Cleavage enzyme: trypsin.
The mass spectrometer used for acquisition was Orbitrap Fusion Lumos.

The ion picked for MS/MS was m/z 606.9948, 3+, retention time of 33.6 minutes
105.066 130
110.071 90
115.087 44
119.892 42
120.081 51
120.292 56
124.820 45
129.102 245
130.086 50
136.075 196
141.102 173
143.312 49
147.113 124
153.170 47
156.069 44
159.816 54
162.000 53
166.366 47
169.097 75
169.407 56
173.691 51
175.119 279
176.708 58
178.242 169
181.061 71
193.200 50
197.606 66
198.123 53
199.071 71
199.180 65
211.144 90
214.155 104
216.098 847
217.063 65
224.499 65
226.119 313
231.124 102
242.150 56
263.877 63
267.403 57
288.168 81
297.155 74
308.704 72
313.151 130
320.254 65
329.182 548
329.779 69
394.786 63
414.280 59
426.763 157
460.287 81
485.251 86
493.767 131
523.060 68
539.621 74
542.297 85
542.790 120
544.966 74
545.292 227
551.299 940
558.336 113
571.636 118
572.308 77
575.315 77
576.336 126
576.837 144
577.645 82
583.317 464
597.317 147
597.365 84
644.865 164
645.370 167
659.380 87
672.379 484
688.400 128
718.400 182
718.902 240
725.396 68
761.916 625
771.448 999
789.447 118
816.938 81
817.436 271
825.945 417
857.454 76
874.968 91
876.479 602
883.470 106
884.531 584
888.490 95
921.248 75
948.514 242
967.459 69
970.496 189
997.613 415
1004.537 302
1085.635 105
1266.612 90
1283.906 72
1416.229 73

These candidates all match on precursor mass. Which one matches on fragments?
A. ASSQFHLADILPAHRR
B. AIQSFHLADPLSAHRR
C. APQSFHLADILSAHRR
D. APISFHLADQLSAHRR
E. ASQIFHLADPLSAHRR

The peptide is APQSFHLADILSAHRR (C). Counting the matched b and y ions gives 1 for A, 2 for B, 11 for C, 4 for D and 2 for E.

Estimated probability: 99%
Identified fragments:
  110.07 immonium H
  120.08 immonium F
  141.10 a2
  169.10 b2
  175.12 y1
  297.16 b3
  426.76 y7^2+
  576.34 y10^2+
  576.84 y10^2+ iso1
  583.32 y15^3+
  597.32 b11^2+
  644.87 y11^2+
  645.37 y11^2+ iso1
  718.40 y12^2+
  718.90 y12^2+ iso1
  761.92 y13^2+
  816.94 y14-H2O^2+
  817.44 y14-NH3^2+
  825.95 y14^2+
  967.46 b9
Probably mixed in: SQLIVNGNVIR, charge 2, m/z 606.86; its peaks: b2 216.10, b3 329.18, y5 558.34, y6 672.38, y7 771.45, y8 884.53, y9 997.61